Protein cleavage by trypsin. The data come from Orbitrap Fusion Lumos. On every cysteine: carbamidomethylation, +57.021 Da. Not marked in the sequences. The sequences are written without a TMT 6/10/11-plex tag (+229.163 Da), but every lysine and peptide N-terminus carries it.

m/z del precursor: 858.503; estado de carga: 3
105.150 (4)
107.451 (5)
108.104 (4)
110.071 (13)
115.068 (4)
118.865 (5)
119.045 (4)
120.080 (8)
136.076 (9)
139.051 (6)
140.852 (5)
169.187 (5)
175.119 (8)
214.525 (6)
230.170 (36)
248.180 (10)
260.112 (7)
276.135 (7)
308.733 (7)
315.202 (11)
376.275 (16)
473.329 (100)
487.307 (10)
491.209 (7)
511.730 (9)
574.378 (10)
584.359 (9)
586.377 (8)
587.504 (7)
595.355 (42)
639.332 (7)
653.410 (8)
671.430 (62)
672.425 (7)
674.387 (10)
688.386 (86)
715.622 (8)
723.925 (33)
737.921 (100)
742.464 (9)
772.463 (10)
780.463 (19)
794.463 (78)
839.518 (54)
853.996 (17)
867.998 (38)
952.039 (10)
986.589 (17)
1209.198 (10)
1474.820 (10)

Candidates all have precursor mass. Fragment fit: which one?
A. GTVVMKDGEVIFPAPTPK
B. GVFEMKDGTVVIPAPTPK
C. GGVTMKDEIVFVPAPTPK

Best fit: A

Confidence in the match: 99%
Peak annotations:
m/z 120.080: immonium F
m/z 230.170: cleaved tag
m/z 376.275: y1
m/z 473.329: y2
m/z 487.307: b3
m/z 574.378: y3
m/z 586.377: b4
m/z 595.355: b7++
m/z 671.430: y4
m/z 688.386: b9++
m/z 737.921: b10++
m/z 742.464: y5
m/z 794.463: b11++
m/z 839.518: y6
m/z 867.998: b12++
m/z 952.039: b14++
m/z 986.589: y7